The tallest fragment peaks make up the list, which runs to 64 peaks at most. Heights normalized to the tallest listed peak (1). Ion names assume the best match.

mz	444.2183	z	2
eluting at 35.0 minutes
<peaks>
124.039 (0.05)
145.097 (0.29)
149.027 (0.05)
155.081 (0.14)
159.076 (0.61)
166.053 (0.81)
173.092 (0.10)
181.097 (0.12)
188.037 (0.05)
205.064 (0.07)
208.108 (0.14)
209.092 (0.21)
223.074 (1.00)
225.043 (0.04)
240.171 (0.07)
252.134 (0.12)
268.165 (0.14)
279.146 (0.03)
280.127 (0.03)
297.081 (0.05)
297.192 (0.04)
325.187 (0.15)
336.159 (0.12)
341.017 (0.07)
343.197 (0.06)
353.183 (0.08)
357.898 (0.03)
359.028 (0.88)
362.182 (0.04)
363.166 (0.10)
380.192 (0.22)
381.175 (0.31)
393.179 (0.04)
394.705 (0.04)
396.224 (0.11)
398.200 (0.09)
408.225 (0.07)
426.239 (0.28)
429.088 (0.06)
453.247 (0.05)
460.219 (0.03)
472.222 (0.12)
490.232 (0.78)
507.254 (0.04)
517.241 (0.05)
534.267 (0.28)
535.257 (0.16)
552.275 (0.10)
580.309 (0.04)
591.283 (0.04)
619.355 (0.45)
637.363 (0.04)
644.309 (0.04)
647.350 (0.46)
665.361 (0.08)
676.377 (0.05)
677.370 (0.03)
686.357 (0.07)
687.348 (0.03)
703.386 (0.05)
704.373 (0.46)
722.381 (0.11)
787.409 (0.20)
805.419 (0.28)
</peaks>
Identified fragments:
- y1+, 166.053
- y2+, 223.074
- y3+, 336.159
- y4+, 393.179
- y5+, 490.232
- y6+, 591.283
- b4+, 398.200
- b6+, 552.275
- b7+, 665.361
- b8+, 722.381
- y2-CH4SO+, 159.076
- y2-H2O+, 205.064
- y7-H2O+, 644.309
- b2-H2O+, 208.108
- b2-NH3+, 209.092
- b3-H2O+, 279.146
- b3-NH3+, 280.127
- b4-H2O+, 380.192
- b4-NH3+, 381.175
- b6-H2O+, 534.267
- b7-H2O+, 647.350
- b8-H2O+, 704.373
- a7+, 637.363
- int AT-CO, 145.097
- int PG, 155.081
- int AT, 173.092
- int PGL, 268.165
- int PGLG, 325.187
Leading candidate: QPATPGLGM[+15.9949] [0.99]
Theoretical neutral mass: 886.4219 Da; Mass error: +0.2 ppm; Explained intensity: 63%; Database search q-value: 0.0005; Protein match: Transmembrane emp24 domain-containing protein 9 (TMED9, Q9BVK6); Protein positions: 77-85; Observed mass: 886.422 Da

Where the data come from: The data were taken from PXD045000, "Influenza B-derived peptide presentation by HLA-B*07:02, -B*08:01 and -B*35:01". Organism: Homo sapiens. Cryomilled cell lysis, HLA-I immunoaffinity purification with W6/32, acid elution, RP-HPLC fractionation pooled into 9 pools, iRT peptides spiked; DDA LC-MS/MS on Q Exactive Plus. Recorded for this sample: strain: C1R.B*07:02; material: B-lymphoblastoid cells; genotype: transfected with HLA-B*07:02; treatment: uninfected; extract: HLA class I peptides immunopurified with W6/32 antibody; fraction: pool 3. Take into account that no protease digestion was applied to these peptides.